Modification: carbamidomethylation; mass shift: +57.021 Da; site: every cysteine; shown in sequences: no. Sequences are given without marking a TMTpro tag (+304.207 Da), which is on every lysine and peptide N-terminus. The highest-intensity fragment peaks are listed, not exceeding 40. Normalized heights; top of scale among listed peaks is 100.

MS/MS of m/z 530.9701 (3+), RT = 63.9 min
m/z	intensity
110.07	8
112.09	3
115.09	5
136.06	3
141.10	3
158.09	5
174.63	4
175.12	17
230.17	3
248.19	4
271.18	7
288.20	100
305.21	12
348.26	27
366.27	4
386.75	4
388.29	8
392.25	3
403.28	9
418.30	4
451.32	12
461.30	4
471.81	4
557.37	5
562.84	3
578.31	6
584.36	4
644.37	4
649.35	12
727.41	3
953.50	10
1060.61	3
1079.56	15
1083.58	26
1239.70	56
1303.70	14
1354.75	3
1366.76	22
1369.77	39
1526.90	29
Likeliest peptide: LRPEM[Oxidation]LQDLR
Estimated confidence: firm, 99%
Modified residues: oxidation on M5; Chemical formula: C62[13C]7H120N18[15N]2O20S; Cleavages seen: 5 of 9; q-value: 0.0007; Observed mass: 1589.888 Da; Order not fixed by the main ion series: R2-M5, Q7-D8
Annotated peaks:
y(1) 175.12
y(2) 288.20
y(5) 644.37
b(1) 418.30
b(6) 1060.61
b(8) 1303.70
y(1)-17 158.09
y(2)-17 271.18
y(6)-64 727.41
y(8)-64 953.50
b(2)-17 557.37
b(8)-64 1239.70
R-17 immonium 112.09
whole tag 305.21

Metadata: Sample organism: Rattus norvegicus. Sample conditions: material: hippocampus; time: aged (70 weeks old at start); extract: phosphopeptide enrichment; tmt mix: ethanol gavage and water gavage rats; fraction: 5. Enzymatic digestion was performed using trypsin. Tandem mass spectra were obtained on Q Exactive HF.